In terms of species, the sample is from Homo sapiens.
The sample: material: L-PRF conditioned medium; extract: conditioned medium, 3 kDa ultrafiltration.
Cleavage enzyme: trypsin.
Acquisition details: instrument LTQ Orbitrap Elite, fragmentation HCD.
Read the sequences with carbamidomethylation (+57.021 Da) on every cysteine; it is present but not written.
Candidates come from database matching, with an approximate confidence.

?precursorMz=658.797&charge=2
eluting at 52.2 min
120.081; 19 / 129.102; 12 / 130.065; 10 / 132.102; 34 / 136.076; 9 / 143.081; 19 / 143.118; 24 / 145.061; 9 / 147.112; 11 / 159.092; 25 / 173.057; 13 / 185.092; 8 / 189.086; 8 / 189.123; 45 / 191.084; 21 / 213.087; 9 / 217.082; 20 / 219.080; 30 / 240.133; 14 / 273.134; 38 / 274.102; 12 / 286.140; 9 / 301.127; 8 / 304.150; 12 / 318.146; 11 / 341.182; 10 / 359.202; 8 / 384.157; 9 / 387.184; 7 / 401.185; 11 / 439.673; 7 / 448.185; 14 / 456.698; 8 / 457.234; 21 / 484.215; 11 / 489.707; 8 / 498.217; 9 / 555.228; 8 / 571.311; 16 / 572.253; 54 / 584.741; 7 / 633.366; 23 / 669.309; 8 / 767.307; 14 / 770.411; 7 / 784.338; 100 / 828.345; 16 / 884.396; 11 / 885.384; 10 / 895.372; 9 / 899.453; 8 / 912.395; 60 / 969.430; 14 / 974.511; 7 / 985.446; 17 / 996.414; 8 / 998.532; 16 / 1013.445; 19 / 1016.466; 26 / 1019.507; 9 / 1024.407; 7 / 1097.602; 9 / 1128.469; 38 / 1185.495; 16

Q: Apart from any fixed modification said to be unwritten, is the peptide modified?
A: No, nothing to report.

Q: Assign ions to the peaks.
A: 132.102 y1, 189.123 y2, 304.150 y3, 1016.466 y9, 301.127 b2, 457.234 b3, 572.253 b4, 669.309 b5, 784.338 b6, 912.395 b7, 456.698 b7^2, 1013.445 b8, 1128.469 b9, 1185.495 b10, 286.140 y3-H2O, 387.184 y4-H2O, 555.228 b4-NH3, 767.307 b6-NH3, 384.157 b6-NH3^2, 895.372 b7-NH3, 448.185 b7-NH3^2, 996.414 b8-NH3, 498.217 b8-H2O^2, 584.741 b10-NH3^2, 273.134 a2, 884.396 a7, 985.446 a8, 145.061 int(DG-CO), 173.057 int(DG), 185.092 int(DP-CO), 189.086 int(TD-CO), 213.087 int(DP), 217.082 int(TD), 274.102 int(TDG), 484.215 int(RDPD), 159.092 immonium W

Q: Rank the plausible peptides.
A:
1) NWRDPDQTDGL (confidence 0.99)